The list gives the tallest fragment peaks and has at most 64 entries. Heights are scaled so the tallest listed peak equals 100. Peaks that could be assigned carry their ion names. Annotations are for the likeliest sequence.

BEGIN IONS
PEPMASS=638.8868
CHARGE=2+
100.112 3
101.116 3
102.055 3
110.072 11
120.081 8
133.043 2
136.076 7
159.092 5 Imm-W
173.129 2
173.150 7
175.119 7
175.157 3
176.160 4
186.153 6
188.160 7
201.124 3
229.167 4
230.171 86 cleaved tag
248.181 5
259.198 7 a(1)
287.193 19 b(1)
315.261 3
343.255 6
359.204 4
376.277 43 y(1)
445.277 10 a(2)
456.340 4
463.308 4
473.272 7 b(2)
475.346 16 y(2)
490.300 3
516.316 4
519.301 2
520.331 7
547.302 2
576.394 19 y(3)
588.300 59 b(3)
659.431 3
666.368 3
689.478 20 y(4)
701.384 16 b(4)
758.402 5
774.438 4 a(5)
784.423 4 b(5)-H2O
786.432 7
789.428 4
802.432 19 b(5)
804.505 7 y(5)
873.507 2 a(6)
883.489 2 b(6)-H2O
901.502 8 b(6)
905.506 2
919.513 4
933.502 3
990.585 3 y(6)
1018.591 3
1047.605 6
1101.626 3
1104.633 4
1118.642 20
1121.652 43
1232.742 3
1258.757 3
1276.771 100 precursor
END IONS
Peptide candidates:
  [+229.1629]-GWDLTVK[+229.1629] (confidence 99%)
PTMs: a TMT 6/10/11-plex tag on the N-terminus and a TMT 6/10/11-plex tag on K7
Monoisotopic mass: 1275.7593 Da
Precursor mass error: -0.2 ppm
Intensity explained: 66%
Cleavages seen: 6 of 6
Species: Homo sapiens
Order not fixed by the main ion series: none

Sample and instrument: Sample: Homo sapiens. Sample details: strain: iPSC line with NKX2-1 GFP and SFTPC tdTomato reporters; material: iPSC-derived alveolar epithelial type 2 cells; genotype: doxycycline-inducible KRAS G12D in AAVS1; extract: whole proteome; tmt mix: doxycycline vs vehicle. Peptides were produced with trypsin as the protease. Analysis was carried out on Q Exactive HF-X. Charge deconvolution was applied to those fragments whose charge was readable.